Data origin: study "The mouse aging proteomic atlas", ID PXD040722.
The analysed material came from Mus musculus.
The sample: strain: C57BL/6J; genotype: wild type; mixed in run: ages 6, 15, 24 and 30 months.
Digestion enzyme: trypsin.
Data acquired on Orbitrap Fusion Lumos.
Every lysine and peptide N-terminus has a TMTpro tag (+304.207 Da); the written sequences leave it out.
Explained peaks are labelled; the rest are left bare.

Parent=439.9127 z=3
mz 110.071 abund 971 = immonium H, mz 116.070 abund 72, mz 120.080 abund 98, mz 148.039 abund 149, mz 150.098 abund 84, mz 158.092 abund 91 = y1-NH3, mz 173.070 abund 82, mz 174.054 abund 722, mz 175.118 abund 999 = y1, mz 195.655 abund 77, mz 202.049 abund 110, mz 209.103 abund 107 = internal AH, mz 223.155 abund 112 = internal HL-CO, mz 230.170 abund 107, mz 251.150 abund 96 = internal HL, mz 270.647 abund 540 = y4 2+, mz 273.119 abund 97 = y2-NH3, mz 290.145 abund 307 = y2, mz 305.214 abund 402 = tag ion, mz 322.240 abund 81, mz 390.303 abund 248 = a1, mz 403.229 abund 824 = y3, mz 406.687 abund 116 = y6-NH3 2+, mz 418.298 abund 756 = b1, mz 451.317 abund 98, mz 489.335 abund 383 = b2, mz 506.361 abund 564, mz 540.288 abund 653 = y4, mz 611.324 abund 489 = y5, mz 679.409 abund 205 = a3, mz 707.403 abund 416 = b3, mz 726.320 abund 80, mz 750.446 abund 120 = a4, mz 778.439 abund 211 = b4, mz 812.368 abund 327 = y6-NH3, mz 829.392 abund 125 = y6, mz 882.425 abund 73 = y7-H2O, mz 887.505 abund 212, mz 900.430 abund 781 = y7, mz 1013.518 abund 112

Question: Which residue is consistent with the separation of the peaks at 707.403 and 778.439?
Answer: The spacing comes out at 71.036. That corresponds to alanine (A), residue mass 71.037.

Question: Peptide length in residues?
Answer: Residues: 8.

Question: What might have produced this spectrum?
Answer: IAW(diox)AHLDR [90%]